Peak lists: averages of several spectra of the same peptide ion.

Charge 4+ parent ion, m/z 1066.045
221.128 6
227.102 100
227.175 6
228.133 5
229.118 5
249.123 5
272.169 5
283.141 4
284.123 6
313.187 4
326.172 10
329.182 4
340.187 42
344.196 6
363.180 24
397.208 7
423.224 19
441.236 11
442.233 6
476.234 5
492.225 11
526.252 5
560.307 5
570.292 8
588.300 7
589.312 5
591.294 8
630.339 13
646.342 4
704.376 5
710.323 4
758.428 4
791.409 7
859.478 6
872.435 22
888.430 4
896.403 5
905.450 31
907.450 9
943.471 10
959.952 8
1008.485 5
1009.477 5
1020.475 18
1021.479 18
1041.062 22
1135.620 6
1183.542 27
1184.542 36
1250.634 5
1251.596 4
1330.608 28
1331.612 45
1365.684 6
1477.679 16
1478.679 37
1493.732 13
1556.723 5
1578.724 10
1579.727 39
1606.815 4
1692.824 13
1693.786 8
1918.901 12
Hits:
1. E[Glu->pyro-Glu]QANVALM[Oxidation]FLTGRDNEVDKILGLEIGADDYITKPFNPR: tentative, 60%
2. other: tentative, 40%
Annotated peaks: y2 (272.169), y5 (630.339), y6 (758.428), y7 (859.478), y9 (1135.620), y10 (1250.634), y11 (1365.684), y13 (1493.732), y14 (1606.815), b8-CH4SO (791.409), b31-H2O²⁺ (1692.824), a3 (283.141)

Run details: Source species: Escherichia coli. Fragmentation: HCD.